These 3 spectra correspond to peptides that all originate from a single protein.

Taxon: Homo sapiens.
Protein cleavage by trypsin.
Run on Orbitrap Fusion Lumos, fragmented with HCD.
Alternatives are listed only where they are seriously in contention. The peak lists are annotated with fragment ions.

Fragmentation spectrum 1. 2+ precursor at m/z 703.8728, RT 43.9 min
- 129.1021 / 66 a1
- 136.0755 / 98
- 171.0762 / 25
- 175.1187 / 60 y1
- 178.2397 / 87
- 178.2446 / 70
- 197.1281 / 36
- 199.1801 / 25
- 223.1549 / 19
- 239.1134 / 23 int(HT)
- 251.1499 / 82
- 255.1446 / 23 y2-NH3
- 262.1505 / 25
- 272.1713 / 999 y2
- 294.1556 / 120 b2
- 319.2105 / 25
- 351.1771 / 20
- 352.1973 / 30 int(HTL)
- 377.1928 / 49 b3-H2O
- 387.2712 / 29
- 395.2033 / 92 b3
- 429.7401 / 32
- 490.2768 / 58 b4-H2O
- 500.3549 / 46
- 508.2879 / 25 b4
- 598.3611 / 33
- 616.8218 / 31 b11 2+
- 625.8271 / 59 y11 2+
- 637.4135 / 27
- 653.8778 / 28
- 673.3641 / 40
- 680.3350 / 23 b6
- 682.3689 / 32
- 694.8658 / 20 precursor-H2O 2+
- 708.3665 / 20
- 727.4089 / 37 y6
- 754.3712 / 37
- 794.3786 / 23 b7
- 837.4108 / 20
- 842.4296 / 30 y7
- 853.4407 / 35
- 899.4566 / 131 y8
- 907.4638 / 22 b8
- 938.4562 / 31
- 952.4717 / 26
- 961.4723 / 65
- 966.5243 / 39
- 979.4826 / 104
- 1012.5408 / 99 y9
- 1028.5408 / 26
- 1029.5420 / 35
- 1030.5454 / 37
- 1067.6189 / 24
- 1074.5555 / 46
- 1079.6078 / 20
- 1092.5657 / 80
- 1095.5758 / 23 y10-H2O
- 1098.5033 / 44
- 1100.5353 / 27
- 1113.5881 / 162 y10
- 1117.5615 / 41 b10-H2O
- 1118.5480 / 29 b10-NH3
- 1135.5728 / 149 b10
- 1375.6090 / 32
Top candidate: [Carbamyl]-LHTLGDNLLDPR
Posterior probability: 0.85

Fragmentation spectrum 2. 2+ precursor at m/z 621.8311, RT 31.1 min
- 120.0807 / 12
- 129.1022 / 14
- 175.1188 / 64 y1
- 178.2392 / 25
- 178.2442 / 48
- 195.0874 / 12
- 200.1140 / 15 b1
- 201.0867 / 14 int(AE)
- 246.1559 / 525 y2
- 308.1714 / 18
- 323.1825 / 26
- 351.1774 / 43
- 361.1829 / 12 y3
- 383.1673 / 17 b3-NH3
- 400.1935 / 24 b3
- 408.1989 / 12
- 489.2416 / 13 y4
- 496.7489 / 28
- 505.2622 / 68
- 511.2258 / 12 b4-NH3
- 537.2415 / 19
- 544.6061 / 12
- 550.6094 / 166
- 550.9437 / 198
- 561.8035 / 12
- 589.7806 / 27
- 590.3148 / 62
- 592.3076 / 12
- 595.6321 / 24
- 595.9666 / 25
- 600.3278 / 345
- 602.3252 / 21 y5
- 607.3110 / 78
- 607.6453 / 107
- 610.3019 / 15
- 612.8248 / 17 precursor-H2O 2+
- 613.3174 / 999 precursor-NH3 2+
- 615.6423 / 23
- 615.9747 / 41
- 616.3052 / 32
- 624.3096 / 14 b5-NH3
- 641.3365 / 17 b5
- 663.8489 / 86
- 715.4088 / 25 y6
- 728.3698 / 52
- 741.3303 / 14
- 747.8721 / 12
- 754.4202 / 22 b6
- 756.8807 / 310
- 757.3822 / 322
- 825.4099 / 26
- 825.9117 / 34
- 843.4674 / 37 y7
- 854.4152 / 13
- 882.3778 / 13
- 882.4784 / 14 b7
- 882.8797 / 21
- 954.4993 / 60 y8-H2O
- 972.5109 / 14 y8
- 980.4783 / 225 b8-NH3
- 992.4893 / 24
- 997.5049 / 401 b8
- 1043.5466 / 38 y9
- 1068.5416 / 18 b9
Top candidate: [Carbamyl]-RAEQLLQDAR
Posterior probability: 0.85

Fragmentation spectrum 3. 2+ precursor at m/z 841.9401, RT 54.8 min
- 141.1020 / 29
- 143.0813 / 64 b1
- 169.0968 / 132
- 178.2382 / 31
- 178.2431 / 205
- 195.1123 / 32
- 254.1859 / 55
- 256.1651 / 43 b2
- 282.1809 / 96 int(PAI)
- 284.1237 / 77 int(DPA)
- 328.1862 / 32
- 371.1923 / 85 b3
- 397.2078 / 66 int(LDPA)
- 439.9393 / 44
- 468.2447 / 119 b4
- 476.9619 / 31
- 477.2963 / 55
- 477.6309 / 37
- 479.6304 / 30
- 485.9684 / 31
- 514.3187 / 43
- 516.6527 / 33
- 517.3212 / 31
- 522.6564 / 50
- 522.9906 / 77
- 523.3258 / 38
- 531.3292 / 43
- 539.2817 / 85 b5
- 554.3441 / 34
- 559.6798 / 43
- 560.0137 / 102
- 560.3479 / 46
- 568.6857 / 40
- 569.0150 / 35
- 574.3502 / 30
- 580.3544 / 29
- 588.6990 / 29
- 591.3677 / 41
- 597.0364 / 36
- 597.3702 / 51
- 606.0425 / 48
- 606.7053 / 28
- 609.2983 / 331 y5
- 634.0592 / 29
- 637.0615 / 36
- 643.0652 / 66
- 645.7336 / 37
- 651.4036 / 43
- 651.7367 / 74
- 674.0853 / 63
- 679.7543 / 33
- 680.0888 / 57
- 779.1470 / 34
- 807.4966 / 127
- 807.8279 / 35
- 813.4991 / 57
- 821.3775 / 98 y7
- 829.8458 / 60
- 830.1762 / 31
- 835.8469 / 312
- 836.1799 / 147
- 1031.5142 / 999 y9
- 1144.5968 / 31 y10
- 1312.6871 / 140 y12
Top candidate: [Carbamyl]-VLDPAIPIPDPYSSR
Posterior probability: 0.90

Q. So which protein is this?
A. Laminin subunit beta-2 (LAMB2, P55268).